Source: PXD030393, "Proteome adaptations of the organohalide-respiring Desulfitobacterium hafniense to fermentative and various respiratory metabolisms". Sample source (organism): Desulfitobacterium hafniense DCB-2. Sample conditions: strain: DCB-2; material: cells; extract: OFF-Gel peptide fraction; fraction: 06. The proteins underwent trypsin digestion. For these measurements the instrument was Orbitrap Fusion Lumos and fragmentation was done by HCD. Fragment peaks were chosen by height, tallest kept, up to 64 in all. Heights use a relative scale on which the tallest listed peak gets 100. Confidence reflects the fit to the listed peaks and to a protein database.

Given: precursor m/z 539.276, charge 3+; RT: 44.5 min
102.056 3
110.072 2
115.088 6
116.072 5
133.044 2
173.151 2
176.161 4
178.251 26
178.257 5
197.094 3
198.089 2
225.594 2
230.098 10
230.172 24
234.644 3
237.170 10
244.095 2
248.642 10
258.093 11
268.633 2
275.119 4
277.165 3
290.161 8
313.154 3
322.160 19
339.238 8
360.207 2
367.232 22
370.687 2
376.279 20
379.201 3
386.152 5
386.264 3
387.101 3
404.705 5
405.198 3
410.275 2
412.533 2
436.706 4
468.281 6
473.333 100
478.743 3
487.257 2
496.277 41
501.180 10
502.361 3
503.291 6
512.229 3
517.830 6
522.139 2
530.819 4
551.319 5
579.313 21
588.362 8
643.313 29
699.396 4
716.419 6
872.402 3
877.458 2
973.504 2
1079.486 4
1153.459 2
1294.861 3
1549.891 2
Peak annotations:
102.056 → Imm-E
110.072 → Imm-H
133.044 → Imm-C(cam)
230.098 → internal-PC[+57.0215]-28
230.172 → tag ion
237.170 → y2(2+)
244.095 → internal-QD
248.642 → b2(2+)
258.093 → internal-PC[+57.0215]
313.154 → b3-18(2+)
322.160 → b3(2+)
339.238 → a1
367.232 → b1
370.687 → b4(2+)
376.279 → y1
386.152 → internal-PC[+57.0215]Q
468.281 → a2
473.333 → y2
478.743 → y6-17(2+)
487.257 → y6(2+)
496.277 → b2
501.180 → internal-PC[+57.0215]QD
579.313 → b3-64
588.362 → y3
643.313 → b3
699.396 → y4-17
716.419 → y4
973.504 → y6
1079.486 → b7-64
Candidates:
  [+229.1629]-HEM[+15.9949]PC[+57.0215]QDPK[+229.1629] (0.99)
Mods: a TMT 6/10/11-plex tag on the N-terminus, oxidation on M3, carbamidomethylation on C5 and a TMT 6/10/11-plex tag on K9; Molecular formula: C62[13C]8H112N16[15N]2O21S2; Measured neutral mass: 1614.806 Da